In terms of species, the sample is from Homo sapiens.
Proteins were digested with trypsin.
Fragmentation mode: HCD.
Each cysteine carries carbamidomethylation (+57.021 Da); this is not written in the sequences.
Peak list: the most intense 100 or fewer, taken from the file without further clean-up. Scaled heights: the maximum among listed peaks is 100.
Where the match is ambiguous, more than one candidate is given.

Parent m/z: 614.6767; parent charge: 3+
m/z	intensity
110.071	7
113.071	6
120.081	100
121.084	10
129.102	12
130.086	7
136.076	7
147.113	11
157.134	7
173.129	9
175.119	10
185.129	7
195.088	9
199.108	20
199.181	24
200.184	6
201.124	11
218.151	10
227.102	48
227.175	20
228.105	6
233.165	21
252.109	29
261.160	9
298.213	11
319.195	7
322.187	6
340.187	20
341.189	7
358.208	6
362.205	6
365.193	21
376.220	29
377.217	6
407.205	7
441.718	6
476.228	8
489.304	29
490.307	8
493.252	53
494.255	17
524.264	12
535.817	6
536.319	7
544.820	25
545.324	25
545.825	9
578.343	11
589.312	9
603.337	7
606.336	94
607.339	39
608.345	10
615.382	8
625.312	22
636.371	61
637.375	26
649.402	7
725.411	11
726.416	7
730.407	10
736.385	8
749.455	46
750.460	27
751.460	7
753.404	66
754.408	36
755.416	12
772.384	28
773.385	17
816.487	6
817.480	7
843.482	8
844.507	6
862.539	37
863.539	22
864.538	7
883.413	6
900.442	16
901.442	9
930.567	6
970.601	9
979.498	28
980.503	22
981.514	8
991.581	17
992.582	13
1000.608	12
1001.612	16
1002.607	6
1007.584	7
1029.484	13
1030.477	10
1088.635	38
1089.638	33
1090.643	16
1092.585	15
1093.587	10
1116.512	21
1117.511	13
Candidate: NHLQLFPELLFLGTAK selected as M+1 (90%)
Modifications: none | Calculated mass: 1840.0247 Da | Cleavages seen: 14 of 15 | From protein: Slit homolog 2 protein (SLIT2, O94813) | Species: Homo sapiens | Precursor neutral mass: 1841.008 Da (M+1 peak) | Residues whose order the peaks leave open: N1-H2
Fragment matches: immonium H (110.07); immonium F (120.08); immonium F M+1 (121.08); y1-H2O (129.10); y1-NH3 (130.09); y1 (147.11); internal PE-CO (199.11); internal LL-CO (199.18); internal LL-CO M+1 (200.18); y2-NH3 (201.12); y2 (218.15); internal PE (227.10); internal LL (227.18); internal PE M+1 (228.11); internal LF-CO (233.17); b2 (252.11); internal LF (261.16); y3 (319.20); internal PEL (340.19); internal PEL M+1 (341.19); y4-H2O (358.21); b3 (365.19); y4 (376.22); b4-NH3 (476.23); y5 (489.30); y5 M+1 (490.31); b4 (493.25); b4 M+1 (494.26); y10-H2O²⁺ (535.82); y10-H2O²⁺ M+1 (536.32); y10²⁺ (544.82); y10²⁺ M+1 (545.32); y10²⁺ M+2 (545.83); a5 (578.34); b5-NH3 (589.31); b10²⁺ (603.34); b5 (606.34); b5 M+1 (607.34); b5 M+2 (608.35); y6 (636.37); y6 M+1 (637.38); a6 (725.41); a6 M+1 (726.42); y13-NH3²⁺ (730.41); b6-NH3 (736.39); y7 (749.46); y7 M+1 (750.46); y7 M+2 (751.46); b6 (753.40); b6 M+1 (754.41); b6 M+2 (755.42); y8 (862.54); y8 M+1 (863.54); y8 M+2 (864.54); b8 (979.50); b8 M+1 (980.50); b8 M+2 (981.51); y9 (991.58); y9 M+1 (992.58); y10 (1088.64); y10 M+1 (1089.64); y10 M+2 (1090.64); b9 (1092.59); b9 M+1 (1093.59)